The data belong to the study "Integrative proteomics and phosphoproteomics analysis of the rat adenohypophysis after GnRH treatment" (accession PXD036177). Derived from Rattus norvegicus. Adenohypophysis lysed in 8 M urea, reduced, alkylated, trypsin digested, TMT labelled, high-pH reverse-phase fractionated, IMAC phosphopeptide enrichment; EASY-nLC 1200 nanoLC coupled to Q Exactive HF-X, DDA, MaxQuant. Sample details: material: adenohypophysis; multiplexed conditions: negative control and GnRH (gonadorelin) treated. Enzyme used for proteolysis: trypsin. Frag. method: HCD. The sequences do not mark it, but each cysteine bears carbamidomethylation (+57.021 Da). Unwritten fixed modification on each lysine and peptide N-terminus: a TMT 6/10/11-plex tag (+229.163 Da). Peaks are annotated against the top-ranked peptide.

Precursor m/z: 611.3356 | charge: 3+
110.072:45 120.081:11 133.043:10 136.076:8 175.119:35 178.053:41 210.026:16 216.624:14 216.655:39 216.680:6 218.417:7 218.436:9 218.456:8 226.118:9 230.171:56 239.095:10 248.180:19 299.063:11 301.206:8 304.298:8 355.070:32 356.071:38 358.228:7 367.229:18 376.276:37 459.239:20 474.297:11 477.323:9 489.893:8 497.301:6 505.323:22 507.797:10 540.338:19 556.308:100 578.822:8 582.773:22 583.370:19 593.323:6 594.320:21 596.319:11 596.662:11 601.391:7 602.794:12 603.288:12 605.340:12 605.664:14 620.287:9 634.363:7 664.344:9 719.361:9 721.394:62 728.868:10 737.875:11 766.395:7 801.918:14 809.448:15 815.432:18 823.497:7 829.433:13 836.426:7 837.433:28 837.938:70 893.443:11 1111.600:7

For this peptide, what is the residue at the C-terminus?
Lysine, symbol K.

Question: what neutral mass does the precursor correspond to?
With 1.00728 as the proton mass, (m/z − 1.00728) × 3 = 1830.985 Da.

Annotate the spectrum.
376.276 is y1 | 505.323 is y2 | 634.363 is y3 | 721.394 is y4 | 836.426 is y5 | 893.443 is y6 | 737.875 is y12++ | 766.395 is y13++ | 301.206 is b1 | 358.228 is b2 | 1111.600 is b10 | 556.308 is b10++ | 664.344 is b12++ | 728.868 is b13++ | 602.794 is y10-NH3++ | 497.301 is b3-NH3 | 809.448 is b7-NH3 | 605.340 is precursor-H2O+++ | 605.664 is precursor-NH3+++ | 230.171 is tag ion

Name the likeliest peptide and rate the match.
{"AGRPTGGLGDSEEK": 0.99}